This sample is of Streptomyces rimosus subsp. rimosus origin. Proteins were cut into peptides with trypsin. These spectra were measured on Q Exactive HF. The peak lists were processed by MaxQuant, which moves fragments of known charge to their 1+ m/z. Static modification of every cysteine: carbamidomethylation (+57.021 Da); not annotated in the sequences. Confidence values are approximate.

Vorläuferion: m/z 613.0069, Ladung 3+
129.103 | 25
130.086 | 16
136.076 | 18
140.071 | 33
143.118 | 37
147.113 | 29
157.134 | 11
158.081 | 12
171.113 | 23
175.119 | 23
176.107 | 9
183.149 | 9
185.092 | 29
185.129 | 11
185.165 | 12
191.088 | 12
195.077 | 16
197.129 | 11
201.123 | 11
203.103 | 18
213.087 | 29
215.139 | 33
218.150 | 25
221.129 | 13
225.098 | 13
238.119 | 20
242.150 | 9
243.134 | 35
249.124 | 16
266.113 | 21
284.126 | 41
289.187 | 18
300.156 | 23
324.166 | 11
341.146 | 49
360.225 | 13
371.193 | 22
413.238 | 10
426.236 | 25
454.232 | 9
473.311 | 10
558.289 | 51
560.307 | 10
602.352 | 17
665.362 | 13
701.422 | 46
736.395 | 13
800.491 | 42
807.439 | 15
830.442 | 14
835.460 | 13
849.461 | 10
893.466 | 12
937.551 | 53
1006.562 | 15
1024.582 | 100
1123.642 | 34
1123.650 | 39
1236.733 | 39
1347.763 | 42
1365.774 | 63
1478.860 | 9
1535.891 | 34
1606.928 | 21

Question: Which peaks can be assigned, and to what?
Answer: 129.103 y1-H2O+, 130.086 y1-NH3+, 143.118 GI-CO internal, 147.113 y1+, 157.134 LA-CO internal, 171.113 GI internal, 185.129 LA internal, 201.123 y2-NH3+, 203.103 a2+, 213.087 b2-H2O+, 215.139 IE-CO internal, 218.150 y2+, 225.098 SH internal, 242.150 AGI internal, 243.134 IE internal, 284.126 b3-H2O+, 289.187 y3+, 300.156 GIE internal, 324.166 VSH internal, 341.146 b4-H2O+, 360.225 y4+, 371.193 AGIE internal, 413.238 GIEI internal, 454.232 b5-H2O+, 473.311 y5+, 602.352 y6+, 701.422 y7+, 800.491 y8+, 937.551 y9+, 1006.562 y10-H2O+, 1024.582 y10+, 1123.650 y11+, 1236.733 y12+, 1347.763 y13-H2O+, 1365.774 y13+, 1478.860 y14+, 1535.891 y15+, 1606.928 y16+

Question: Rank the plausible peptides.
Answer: ETAGIEIVSHVVELAAAK (0.99)

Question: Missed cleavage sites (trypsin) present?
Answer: Zero.

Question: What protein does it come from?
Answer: Chorismate synthase (aroC, A0ABY3ZBI2), residues 159 to 176.

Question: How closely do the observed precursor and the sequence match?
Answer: From the calculated m/z, 613.0070, an error of -0.2 ppm follows.

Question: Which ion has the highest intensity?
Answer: The peak at m/z 1024.582 is assigned to y10+, which represents the last 10 residues (SHVVELAAAK), charge 1+.